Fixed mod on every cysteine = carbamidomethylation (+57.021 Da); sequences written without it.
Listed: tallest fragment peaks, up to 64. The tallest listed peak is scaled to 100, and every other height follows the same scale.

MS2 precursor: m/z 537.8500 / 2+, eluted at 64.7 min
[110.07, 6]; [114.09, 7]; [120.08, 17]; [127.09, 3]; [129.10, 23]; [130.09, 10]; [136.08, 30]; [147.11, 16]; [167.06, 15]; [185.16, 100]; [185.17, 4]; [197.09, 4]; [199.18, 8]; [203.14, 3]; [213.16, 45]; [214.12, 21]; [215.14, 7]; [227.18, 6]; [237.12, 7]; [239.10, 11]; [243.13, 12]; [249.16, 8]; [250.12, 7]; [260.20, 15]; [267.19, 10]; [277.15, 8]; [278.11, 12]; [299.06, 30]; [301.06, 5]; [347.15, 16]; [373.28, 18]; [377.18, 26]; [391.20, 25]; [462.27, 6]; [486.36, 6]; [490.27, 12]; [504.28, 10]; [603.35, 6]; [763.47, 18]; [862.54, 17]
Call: VLVNYILLK
Estimated confidence: secure, 99%
Alternatives: none close
Modifications: none; Molecular formula: C53H91N11O12; Theoretical neutral mass: 1073.6849 Da; Precursor mass error: +0.5 ppm; Matched intensity: 72%; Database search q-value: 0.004; Species: Equus caballus; Neutral mass: 1073.685 Da; Specificity: one end was not made by the enzyme
Peaks accounted for: 129.10: y1-H2O+, 130.09: y1-NH3+, 136.08: immonium Y, 147.11: y1+, 185.16: a2+, 199.18: internal-IL-CO, 213.16: b2+, 214.12: internal-VN, 227.18: internal-IL, 249.16: internal-YI-CO, 250.12: internal-NY-CO, 260.20: y2+, 277.15: internal-YI, 278.11: internal-NY, 373.28: y3+, 377.18: internal-VNY, 391.20: internal-NYI, 486.36: y4+, 490.27: internal-LVNY, 504.28: internal-NYIL, 763.47: y6+, 862.54: y7+

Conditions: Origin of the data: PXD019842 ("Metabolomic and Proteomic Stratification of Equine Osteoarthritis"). The sample material stems from Equus caballus. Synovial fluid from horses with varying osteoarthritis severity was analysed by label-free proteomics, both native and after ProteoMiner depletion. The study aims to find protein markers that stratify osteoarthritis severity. Proteolysis was carried out with trypsin. Instrument used: Q Exactive.